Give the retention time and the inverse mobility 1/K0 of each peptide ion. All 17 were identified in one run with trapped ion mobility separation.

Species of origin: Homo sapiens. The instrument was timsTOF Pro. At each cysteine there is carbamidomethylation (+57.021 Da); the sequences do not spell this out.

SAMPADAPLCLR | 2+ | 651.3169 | 53.9 min | 0.940
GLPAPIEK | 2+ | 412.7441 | 35.3 min | 0.790
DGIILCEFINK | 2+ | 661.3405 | 79.2 min | 0.931
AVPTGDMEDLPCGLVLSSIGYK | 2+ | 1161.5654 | 92.5 min | 1.246
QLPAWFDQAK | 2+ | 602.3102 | 60.8 min | 0.912
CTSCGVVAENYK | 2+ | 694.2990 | 28.6 min | 0.950
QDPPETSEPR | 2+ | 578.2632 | 19.3 min | 0.906
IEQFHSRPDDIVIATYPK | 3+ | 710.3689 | 51.8 min | 0.912
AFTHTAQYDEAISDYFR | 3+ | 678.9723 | 63.9 min | 0.878
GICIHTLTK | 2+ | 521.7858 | 32.5 min | 0.855
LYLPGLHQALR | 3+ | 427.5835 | 55.7 min | 0.793
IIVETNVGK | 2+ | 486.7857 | 34.1 min | 0.812
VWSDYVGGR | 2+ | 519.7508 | 41.6 min | 0.847
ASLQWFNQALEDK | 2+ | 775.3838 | 71.8 min | 1.022
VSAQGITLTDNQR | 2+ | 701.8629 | 39.0 min | 0.975
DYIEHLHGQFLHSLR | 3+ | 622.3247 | 53.5 min | 0.942
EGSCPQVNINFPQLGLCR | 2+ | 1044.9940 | 78.1 min | 1.189